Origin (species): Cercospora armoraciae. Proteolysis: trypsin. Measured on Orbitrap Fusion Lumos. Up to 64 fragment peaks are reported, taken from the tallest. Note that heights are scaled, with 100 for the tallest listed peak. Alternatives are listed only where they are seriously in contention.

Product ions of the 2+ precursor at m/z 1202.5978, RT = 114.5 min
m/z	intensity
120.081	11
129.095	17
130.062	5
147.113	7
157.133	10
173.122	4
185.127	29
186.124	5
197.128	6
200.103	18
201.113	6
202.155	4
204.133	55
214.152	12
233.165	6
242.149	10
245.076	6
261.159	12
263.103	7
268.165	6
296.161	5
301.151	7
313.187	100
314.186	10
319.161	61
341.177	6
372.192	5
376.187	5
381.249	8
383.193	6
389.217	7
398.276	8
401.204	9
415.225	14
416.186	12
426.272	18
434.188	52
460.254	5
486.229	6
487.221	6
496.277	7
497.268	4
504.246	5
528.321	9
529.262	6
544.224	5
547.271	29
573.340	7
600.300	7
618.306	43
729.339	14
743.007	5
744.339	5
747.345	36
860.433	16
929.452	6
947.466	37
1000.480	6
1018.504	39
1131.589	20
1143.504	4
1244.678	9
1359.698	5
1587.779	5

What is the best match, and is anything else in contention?
LAQLFDENNDLLASIEALDN(+0.98)GK
Conf.: 0.99

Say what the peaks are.
147.11	y1
204.13	y2
319.16	y3
434.19	y4
547.27	y5
618.31	y6
747.35	y7
860.43	y8
947.47	y9
1018.50	y10
1131.59	y11
1244.68	y12
1359.70	y13
1587.78	y15
185.13	b2
313.19	b3
426.27	b4
573.34	b5
186.12	y2-H2O
301.15	y3-H2O
529.26	y5-H2O
600.30	y6-H2O
729.34	y7-H2O
929.45	y9-H2O
296.16	b3-NH3
1143.50	b10-NH3
157.13	a2
398.28	a4
200.10	int AQ
233.17	int LF-CO
242.15	int QL
245.08	int DE
261.16	int LF
263.10	int FD
376.19	int LFD
389.22	int QLF
401.20	int ASIE
460.25	int AQLF
504.25	int QLFD
120.08	imm. F

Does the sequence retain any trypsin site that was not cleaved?
No missed sites.

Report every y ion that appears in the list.
y1, y2, y3, y4, y5, y6, y7, y8, y9, y10, y11, y12, y13 and y15.